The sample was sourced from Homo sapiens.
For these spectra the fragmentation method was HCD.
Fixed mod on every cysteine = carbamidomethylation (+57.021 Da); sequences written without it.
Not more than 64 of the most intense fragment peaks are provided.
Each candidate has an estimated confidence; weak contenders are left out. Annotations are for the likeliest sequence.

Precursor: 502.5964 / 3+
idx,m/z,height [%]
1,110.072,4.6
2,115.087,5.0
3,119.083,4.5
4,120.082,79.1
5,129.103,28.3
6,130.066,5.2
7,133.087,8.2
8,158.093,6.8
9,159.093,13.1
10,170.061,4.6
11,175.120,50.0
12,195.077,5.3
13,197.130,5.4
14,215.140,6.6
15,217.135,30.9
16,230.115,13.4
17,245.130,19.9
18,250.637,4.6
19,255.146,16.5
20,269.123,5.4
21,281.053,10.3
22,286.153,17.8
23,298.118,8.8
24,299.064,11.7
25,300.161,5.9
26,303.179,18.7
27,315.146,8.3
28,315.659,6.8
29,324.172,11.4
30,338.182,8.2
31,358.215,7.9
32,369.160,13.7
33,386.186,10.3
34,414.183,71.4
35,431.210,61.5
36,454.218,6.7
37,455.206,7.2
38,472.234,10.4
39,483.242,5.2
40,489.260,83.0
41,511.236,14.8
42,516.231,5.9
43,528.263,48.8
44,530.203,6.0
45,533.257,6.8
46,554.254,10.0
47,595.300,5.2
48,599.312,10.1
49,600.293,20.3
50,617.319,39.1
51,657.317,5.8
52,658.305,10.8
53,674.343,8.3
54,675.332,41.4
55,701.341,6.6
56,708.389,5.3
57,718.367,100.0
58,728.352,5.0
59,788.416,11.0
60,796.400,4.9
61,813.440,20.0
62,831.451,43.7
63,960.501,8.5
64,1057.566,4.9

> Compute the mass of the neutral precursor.
1504.767 Da; that is (m/z − 1.00728) times 3.

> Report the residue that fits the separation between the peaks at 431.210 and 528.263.
The spacing of 97.053 matches proline (P), whose residue mass is 97.053.

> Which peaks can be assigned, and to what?
120.082  Imm-F
158.093  y1-NH3
159.093  Imm-W
175.120  y1
197.130  int LT-H2O
215.140  int LT
217.135  int PF-CO
230.115  int TQ
245.130  int PF
286.153  y2-NH3
303.179  y2
315.146  int QW
358.215  int PFL
414.183  b4-NH3
431.210  b4
472.234  y3-NH3
489.260  y3
511.236  b5-NH3
528.263  b5
599.312  y4-H2O
600.293  y4-NH3
617.319  y4
657.317  b6-H2O
658.305  b6-NH3
675.332  b6
701.341  y5-NH3
718.367  y5
788.416  b7
813.440  y6-H2O
831.451  y6
960.501  y7-H2O
1057.566  y8-H2O

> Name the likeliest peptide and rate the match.
KMGNPFLTQWQR
Match probability: 0.99

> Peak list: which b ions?
b4, b5, b6 and b7.

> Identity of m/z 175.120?
Identity of m/z 175.120: y1 - the last residue (R), charge 1+.

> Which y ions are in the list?
y1, y2, y3, y4, y5 and y6.